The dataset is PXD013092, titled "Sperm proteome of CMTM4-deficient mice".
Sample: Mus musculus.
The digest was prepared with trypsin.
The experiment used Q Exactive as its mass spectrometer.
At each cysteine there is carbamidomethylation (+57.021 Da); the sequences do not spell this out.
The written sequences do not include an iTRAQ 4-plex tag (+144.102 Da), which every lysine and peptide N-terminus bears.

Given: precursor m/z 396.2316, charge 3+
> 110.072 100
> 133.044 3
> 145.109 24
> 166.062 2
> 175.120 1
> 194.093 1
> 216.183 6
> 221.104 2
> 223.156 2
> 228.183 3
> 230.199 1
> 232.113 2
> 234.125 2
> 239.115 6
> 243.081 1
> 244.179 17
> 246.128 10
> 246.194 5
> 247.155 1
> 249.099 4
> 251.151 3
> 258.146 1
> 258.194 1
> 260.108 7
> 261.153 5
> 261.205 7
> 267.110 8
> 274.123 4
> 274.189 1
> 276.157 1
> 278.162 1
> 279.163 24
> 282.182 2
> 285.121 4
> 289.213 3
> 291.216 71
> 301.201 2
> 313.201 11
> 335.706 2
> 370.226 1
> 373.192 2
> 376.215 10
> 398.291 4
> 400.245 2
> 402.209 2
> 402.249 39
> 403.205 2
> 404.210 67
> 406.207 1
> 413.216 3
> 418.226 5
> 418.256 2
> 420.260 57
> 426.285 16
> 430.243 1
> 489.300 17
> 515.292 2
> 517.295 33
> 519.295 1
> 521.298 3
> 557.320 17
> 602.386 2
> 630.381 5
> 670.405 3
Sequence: VCLLHEK
Est. probability: 95%
Modified residues: only the fixed ones; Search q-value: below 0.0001; Source protein: Albumin (Alb, P07724); Order not shown by the fragments: none
Fragment matches:
  110.072 imm. H
  133.044 imm. C(cam)
  145.109 intact tag
  216.183 a1
  223.156 int LH-CO
  239.115 int HE-CO
  244.179 b1
  246.128 int CL-CO
  249.099 int HE-H2O
  251.151 int LH
  267.110 int HE
  274.123 int CL
  274.189 y1-NH3
  279.163 y3^2
  291.216 y1
  335.706 y4^2
  376.215 a2
  402.249 y2-H2O
  404.210 b2
  420.260 y2
  489.300 a3
  517.295 b3
  557.320 y3
  602.386 a4
  630.381 b4
  670.405 y4